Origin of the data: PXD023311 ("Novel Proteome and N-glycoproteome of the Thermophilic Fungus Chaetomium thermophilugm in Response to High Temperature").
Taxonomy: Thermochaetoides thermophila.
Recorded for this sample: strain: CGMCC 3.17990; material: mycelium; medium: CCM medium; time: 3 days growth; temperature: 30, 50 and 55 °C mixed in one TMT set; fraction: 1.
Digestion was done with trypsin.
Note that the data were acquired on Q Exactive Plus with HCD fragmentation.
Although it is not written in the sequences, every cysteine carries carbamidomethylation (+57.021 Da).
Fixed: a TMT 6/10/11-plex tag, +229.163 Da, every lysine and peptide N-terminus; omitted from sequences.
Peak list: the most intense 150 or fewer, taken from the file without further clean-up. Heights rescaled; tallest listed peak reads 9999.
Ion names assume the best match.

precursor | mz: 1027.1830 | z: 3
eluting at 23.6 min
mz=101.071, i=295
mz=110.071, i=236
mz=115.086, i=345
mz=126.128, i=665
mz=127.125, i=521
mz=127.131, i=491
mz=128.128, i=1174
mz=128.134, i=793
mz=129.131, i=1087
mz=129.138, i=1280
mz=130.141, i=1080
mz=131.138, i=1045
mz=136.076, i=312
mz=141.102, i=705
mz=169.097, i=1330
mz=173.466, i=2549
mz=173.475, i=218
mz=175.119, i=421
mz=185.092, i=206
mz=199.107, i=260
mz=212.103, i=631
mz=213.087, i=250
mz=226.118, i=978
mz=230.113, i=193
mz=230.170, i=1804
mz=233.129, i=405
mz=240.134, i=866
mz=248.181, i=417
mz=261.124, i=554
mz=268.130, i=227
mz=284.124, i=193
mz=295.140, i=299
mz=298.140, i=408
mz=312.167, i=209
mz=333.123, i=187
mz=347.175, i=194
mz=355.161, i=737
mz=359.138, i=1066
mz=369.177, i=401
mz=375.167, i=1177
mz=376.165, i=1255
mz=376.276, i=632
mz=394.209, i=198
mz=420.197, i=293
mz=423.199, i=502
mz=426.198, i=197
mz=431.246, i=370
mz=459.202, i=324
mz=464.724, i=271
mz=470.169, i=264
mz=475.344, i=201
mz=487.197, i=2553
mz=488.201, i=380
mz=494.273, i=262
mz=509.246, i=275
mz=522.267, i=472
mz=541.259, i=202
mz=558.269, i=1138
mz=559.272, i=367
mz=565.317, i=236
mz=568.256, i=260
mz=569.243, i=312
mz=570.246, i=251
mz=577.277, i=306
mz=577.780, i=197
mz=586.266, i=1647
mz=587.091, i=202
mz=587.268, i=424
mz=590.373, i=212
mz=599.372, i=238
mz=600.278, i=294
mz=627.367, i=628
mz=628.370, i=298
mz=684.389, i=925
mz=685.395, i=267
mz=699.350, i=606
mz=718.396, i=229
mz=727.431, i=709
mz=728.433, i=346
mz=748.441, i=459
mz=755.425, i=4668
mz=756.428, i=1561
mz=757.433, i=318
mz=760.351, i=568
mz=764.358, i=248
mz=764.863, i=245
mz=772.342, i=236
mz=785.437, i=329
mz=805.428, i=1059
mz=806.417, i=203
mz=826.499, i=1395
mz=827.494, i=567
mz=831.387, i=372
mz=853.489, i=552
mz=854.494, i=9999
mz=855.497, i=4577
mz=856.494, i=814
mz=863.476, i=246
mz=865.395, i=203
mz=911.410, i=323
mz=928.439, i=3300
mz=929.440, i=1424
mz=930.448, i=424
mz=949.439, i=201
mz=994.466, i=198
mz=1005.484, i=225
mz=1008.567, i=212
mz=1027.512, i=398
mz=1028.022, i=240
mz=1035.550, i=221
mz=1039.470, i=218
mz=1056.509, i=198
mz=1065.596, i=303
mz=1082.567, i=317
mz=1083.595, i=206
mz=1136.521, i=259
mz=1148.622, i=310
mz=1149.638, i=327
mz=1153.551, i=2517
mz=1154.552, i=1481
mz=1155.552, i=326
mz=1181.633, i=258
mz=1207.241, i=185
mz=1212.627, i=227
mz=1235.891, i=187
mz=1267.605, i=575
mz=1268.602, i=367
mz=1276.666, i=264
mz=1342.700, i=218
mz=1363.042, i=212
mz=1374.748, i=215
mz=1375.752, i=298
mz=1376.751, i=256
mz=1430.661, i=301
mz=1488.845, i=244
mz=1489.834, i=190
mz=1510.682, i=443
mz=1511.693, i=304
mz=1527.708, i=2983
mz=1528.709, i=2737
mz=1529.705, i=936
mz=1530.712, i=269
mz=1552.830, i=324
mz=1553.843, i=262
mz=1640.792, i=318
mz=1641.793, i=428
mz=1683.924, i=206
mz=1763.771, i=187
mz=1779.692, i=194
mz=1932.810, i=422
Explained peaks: 101.07 = Q immonium | 110.07 = H immonium | 126.13 = tag reporter | 127.13 = tag reporter | 127.13 = tag reporter | 128.13 = tag reporter | 128.13 = tag reporter | 129.13 = tag reporter | 129.14 = tag reporter | 130.14 = tag reporter | 131.14 = tag reporter | 136.08 = Y immonium | 141.10 = internal PA-CO | 169.10 = internal PA | 175.12 = y1 | 212.10 = internal NP | 226.12 = internal PQ | 230.17 = intact tag | 233.13 = internal PY-CO | 261.12 = internal PY | 333.12 = internal GM[Oxidation]Q | 359.14 = internal PGGM[Oxidation] | 375.17 = internal M[Oxidation]QV | 394.21 = internal PQPA | 420.20 = internal PAGGH | 431.25 = b3 | 464.72 = y9(2+) | 487.20 = internal PGGM[Oxidation]Q | 488.20 = internal PGGM[Oxidation]Q M+1 | 509.25 = y4 | 577.28 = y11(2+) | 577.78 = y11(2+) M+1 | 586.27 = internal PGGM[Oxidation]QV | 587.27 = internal PGGM[Oxidation]QV M+1 | 599.37 = a5 | 600.28 = internal PYNPQ | 627.37 = b5 | 628.37 = b5 M+1 | 684.39 = b6 | 685.40 = b6 M+1 | 727.43 = a7 | 728.43 = a7 M+1 | 755.43 = b7 | 756.43 = b7 M+1 | 757.43 = b7 M+2 | 760.35 = y7 | 764.36 = y14(2+) | 764.86 = y14(2+) M+1 | 826.50 = a8 | 831.39 = y8 | 854.49 = b8 | 855.50 = b8 M+1 | 856.49 = b8 M+2 | 911.41 = y9-NH3 | 928.44 = y9 | 929.44 = y9 M+1 | 930.45 = y9 M+2 | 1008.57 = b10 | 1039.47 = y10-NH3 | 1065.60 = b11 | 1136.52 = y11-NH3 | 1148.62 = b12-CH4SO | 1153.55 = y11 | 1154.55 = y11 M+1 | 1155.55 = y11 M+2 | 1212.63 = b12 | 1267.61 = y12 | 1268.60 = y12 M+1 | 1375.75 = b14-CH4SO | 1376.75 = b14-CH4SO M+1 | 1430.66 = y13 | 1488.85 = b15-CH4SO | 1510.68 = y14-NH3 | 1511.69 = y14-NH3 M+1 | 1527.71 = y14 | 1528.71 = y14 M+1 | 1529.71 = y14 M+2 | 1530.71 = y14 M+3 | 1552.83 = b15 | 1553.84 = b15 M+1 | 1640.79 = y15 | 1641.79 = y15 M+1
Sequence: SGGPVGAVPGGM[Oxidation]QVIPYNPQPAGGHYGNR [very high, 99%]
Modified residues: oxidation on M12; Calculated monoisotopic mass: 3078.5297 Da; Precursor mass error: -0.8 ppm; Intensity explained: 75%; Cleavages seen: 18 of 28; Taxon: Chaetomium thermophilum; Measured neutral mass: 3078.527 Da